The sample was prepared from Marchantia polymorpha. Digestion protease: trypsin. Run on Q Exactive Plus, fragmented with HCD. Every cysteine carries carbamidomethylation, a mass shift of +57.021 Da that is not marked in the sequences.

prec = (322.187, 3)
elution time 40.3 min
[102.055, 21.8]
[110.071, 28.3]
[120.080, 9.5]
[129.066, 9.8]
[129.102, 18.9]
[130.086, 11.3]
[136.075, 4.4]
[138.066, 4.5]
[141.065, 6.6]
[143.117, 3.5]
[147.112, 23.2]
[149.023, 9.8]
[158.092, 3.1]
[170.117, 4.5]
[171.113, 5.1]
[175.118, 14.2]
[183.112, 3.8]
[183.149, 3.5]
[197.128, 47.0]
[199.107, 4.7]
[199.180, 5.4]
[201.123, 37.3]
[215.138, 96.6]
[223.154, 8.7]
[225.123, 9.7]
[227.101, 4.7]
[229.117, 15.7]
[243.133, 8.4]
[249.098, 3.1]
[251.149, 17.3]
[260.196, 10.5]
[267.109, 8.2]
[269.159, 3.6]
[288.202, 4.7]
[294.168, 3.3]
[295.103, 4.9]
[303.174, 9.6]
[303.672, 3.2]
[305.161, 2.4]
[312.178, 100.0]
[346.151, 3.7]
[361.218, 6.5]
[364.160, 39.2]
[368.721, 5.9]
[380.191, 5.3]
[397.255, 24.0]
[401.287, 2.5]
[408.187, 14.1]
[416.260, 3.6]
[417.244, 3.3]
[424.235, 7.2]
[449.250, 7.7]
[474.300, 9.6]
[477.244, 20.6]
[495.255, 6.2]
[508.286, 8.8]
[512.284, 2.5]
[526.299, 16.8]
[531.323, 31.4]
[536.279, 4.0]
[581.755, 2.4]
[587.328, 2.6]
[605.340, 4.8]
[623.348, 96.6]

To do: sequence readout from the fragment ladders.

The neutral mass is 963.539 Da for the 3+ precursor at m/z 322.187.

The y series goes from the C-terminus, and its starting value is water plus a proton (19.018):
y1 147.112: +128.094 = K
y2 260.196: +113.084 = L/I
y3 397.255: +137.059 = H
y4 526.299: +129.044 = E
y5 623.348: +97.049 = P
Last y -> MH+ (whole peptide): 341.20 = a gap, not read here

Result: [gap 341.20]PEHLK, incomplete where a mass is shown. L is written for L/I.

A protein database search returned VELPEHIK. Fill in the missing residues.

VEL accounts for the 341.20 gap (calc. 341.195).
Total: 963.539 Da calculated, 963.539 Da from the precursor.

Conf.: 99%
Explained peaks: y1 at 147.112, y2 at 260.196, y3 at 397.255, y4 at 526.299, y5 at 623.348, y5^2 at 312.178, y6^2 at 368.721, b2 at 229.117, y1-H2O at 129.102, y1-NH3 at 130.086, y4-H2O at 508.286, y5-H2O at 605.340, y5-H2O^2 at 303.174, y7-H2O^2 at 424.235, a2 at 201.123, internal PE-CO at 199.107, internal EL-CO at 215.138, internal HI-CO at 223.154, internal EL-H2O at 225.123, internal PE at 227.101, internal EL at 243.133, internal EH-H2O at 249.098, internal HI at 251.149, internal EH at 267.109, internal PEH-H2O at 346.151, internal PEH at 364.160, internal EHI at 380.191, internal LPEH at 477.244, imm. E at 102.055, imm. H at 110.071